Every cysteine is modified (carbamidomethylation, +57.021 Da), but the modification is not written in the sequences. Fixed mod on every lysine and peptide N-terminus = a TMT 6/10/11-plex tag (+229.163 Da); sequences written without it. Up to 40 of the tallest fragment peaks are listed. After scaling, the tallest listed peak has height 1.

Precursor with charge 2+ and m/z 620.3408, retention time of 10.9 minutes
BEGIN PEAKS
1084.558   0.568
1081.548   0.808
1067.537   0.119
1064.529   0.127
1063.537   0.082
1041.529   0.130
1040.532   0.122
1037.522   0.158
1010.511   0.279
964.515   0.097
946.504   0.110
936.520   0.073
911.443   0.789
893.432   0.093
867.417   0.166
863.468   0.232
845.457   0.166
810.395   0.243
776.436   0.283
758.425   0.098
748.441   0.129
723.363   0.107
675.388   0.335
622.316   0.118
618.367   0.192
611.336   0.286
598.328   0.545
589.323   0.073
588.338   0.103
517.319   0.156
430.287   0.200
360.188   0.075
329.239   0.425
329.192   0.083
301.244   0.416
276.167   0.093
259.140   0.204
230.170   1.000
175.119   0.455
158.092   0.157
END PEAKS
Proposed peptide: VTSTGTSTTR - confident, 99%
Formula: C47[13C]4H91N14[15N]O20 | Theoretical neutral mass: 1238.6669 Da | Precursor error: +0.1 ppm | Bond coverage: 9 of 9 | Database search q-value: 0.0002 | Residues whose order the peaks leave open: none
Labelled peaks:
BEGIN PEAKS
1084.558   0.568 <?>
1081.548   0.808 <?>
1067.537   0.119 <?>
1064.529   0.127 <?>
1063.537   0.082 <?>
1041.529   0.130 <?>
1040.532   0.122 <?>
1037.522   0.158 <?>
1010.511   0.279 <?>
964.515   0.097 <b8>
946.504   0.110 <b8-H2O>
936.520   0.073 <a8>
911.443   0.789 <y9>
893.432   0.093 <y9-H2O>
867.417   0.166 <?>
863.468   0.232 <b7>
845.457   0.166 <b7-H2O>
810.395   0.243 <y8>
776.436   0.283 <b6>
758.425   0.098 <b6-H2O>
748.441   0.129 <a6>
723.363   0.107 <y7>
675.388   0.335 <b5>
622.316   0.118 <y6>
618.367   0.192 <b4>
611.336   0.286 <precursor-H2O++>
598.328   0.545 <?>
589.323   0.073 <?>
588.338   0.103 <?>
517.319   0.156 <b3>
430.287   0.200 <b2>
360.188   0.075 <y3-NH3>
329.239   0.425 <b1>
329.192   0.083 <?>
301.244   0.416 <a1>
276.167   0.093 <y2>
259.140   0.204 <y2-NH3>
230.170   1.000 <whole tag>
175.119   0.455 <y1>
158.092   0.157 <y1-NH3>
END PEAKS

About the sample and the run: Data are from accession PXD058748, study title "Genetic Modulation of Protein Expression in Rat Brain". Sample: Rattus norvegicus. Recorded for this sample: material: whole brain. Protease: trypsin. Instrument and fragmentation method: Orbitrap Fusion, HCD.